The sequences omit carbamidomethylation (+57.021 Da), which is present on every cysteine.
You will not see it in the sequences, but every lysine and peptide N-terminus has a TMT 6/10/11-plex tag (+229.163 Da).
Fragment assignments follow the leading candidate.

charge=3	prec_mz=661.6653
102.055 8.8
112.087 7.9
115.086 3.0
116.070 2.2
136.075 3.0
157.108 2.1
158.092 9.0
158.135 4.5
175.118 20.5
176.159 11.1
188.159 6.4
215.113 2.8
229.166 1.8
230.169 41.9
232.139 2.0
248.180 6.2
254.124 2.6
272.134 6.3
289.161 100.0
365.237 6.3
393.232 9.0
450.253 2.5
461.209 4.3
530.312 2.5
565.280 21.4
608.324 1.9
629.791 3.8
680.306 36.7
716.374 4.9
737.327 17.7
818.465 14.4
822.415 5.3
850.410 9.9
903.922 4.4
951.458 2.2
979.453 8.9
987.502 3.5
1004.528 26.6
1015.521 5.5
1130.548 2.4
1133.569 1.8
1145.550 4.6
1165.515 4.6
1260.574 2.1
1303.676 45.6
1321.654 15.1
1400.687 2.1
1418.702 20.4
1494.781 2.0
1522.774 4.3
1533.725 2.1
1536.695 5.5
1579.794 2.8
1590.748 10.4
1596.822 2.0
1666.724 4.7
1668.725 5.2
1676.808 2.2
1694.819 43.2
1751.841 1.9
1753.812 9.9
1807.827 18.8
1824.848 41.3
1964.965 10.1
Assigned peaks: 175.118 -> y1+ +R, 232.139 -> y2+ +G, 289.161 -> y3+ +G, 461.209 -> y5+ +GD, 818.465 -> y6+ +K, 1004.528 -> y8+ +GE, 1133.569 -> y9+ +E, 1303.676 -> y11+ +GL, 1418.702 -> y12+ +D, 1533.725 -> y13+ +D, 1590.748 -> y14+ +G, 393.232 -> b1+ +Y, 450.253 -> b2+ +G, 565.280 -> b3+ +D, 680.306 -> b4+ +D, 737.327 -> b5+ +G, 850.410 -> b6+ +L, 979.453 -> b7+ +E, 1165.515 -> b9+ +GE, 1522.774 -> b10+ +K, 1579.794 -> b11+ +G, 1694.819 -> b12+ +D, 1751.841 -> b13+ +G, 157.108 -> y1-H2O+, 158.092 -> y1-NH3+, 215.113 -> y2-NH3+, 272.134 -> y3-NH3+, 987.502 -> y8-NH3+, 1400.687 -> y12-H2O+, 1676.808 -> b12-H2O+, 365.237 -> a1+, 822.415 -> a6+, 951.458 -> a7+, 1494.781 -> a10+, 530.312 -> KGD internal, 102.055 -> imm. E, 112.087 -> imm. R-NH3, 136.075 -> imm. Y, 230.169 -> whole tag
Sequences that fit:
- YGDDGLEGEKGDGGR (almost certain)
Theoretical neutral mass: 1981.9747 Da
Precursor error: -0.3 ppm
Share of listed intensity explained: 74%
Bonds covered: 13 of 14
Source protein: Uncharacterized protein (NEMVEDRAFT_v1g222512, A7T5A0)
Protein positions: 176-190
Organism: Nematostella vectensis
Measured neutral mass: 1981.974 Da
Order taken from the database: G8-E9

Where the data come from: The sample was taken from Nematostella vectensis. The sample: material: decellularized mesoglea (extracellular matrix). Digestion of the proteins employed trypsin. MS used: Q Exactive.